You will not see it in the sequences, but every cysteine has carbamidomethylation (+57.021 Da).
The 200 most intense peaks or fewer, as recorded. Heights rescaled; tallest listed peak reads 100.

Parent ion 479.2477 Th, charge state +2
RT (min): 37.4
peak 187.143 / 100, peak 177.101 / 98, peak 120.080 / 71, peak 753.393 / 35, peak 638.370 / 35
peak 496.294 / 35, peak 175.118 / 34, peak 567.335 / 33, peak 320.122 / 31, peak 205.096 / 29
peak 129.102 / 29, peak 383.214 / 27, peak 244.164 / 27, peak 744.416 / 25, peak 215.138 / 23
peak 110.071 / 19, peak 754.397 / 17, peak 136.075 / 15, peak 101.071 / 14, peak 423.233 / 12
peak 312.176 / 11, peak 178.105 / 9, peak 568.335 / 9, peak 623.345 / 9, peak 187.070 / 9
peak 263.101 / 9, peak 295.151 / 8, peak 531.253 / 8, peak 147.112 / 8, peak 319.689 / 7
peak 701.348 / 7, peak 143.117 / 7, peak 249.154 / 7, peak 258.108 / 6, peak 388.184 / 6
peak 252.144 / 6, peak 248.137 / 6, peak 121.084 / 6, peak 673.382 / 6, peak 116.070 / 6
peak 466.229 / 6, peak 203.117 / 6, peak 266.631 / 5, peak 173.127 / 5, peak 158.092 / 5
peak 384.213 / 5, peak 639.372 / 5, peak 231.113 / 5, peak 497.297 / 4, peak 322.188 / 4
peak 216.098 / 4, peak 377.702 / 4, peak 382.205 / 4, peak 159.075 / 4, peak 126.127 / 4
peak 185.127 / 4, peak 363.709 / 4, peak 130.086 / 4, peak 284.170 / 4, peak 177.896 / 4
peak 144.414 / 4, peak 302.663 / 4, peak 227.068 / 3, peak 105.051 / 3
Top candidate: GFDAALAHR
Reliability: 99%
Other possibilities: -
Molecular formula: C42H64N14O12 | Calculated mass: 956.4828 Da | Precursor mass error: -2.1 ppm | Bonds covered: 7 of 8 | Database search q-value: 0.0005 | Stretches of unproven order: G1-F2
Marked peaks: 110.071 is H immonium, 120.080 is F immonium, 121.084 is F immonium+i, 158.092 is y1-NH3, 159.075 is int DA-CO, 175.118 is y1, 177.101 is a2, 178.105 is a2+i, 185.127 is int AL, 187.070 is int DA, 205.096 is b2, 258.108 is int DAA, 263.101 is int FD, 284.170 is y5^2, 295.151 is y2-NH3, 312.176 is y2, 319.689 is y6^2, 320.122 is b3, 322.188 is int LAH, 383.214 is y3, 496.294 is y4, 497.297 is y4+i, 567.335 is y5, 568.335 is y5+i, 638.370 is y6, 639.372 is y6+i, 753.393 is y7, 754.397 is y7+i

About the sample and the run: The peptides result from digestion with trypsin. Acquisition: HCD on Q Exactive.